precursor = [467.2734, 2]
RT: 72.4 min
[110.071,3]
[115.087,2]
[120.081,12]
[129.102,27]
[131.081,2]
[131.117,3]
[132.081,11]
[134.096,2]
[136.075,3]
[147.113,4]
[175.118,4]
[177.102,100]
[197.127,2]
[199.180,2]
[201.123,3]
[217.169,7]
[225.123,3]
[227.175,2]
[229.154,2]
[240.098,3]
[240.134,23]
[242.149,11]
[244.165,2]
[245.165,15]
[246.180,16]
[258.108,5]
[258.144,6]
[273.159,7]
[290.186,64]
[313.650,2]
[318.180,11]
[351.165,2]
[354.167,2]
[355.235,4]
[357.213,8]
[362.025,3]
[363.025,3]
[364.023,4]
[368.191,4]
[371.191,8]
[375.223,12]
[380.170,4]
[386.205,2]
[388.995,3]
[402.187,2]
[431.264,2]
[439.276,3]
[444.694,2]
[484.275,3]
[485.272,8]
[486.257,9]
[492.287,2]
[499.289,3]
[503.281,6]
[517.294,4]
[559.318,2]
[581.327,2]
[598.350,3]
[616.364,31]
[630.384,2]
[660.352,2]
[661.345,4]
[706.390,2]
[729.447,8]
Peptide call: (cam)-FLLQEKV, probability 90%
Modified residues: carbamidomethylation on the N-terminus
Molecular formula: C44H72N10O12
Precursor error: -0.9 ppm
Matched intensity: 72%
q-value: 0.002
Protein match: ATP synthase subunit alpha, chloroplastic (atpA, P56757)
Species: Arabidopsis thaliana
Precursor neutral mass: 932.532 Da
Explained peaks:
y2+: 246.180
y3+: 375.223
y4+: 503.281
y5+: 616.364
y6+: 729.447
b2+: 318.180
b3+: 431.264
b4+: 559.318
y2-NH3+: 229.154
y3-H2O+: 357.213
y4-H2O+: 485.272
y4-NH3+: 486.257
y5-H2O+: 598.350
a1+: 177.102
a2+: 290.186
internal-LL-CO: 199.180
internal-LL: 227.175
internal-QE-H2O: 240.098
internal-EK-H2O: 240.134
internal-LQ: 242.149
internal-QE: 258.108
internal-EK: 258.144
internal-LLQ: 355.235
internal-QEK-H2O: 368.191
internal-LQE: 371.191
internal-QEK: 386.205
internal-LLQE: 484.275
internal-LQEK: 499.289
Imm-F: 120.081

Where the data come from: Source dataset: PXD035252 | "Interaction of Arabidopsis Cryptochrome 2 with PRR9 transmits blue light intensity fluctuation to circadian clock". Organism: Arabidopsis thaliana. Conditions of this sample: genotype: PRR9:PRR9-GFP transgenic; material: seedlings; treatment: blue light 40 µmol m-2 s-1; time: 5 h blue light from ZT0 (ZT5); medium: MS medium with 3% sucrose; extract: GFP-Trap immunoprecipitation of PRR9-GFP, on-bead trypsin digest. Protease for the digest: trypsin. These are HCD spectra acquired on Orbitrap Fusion Lumos.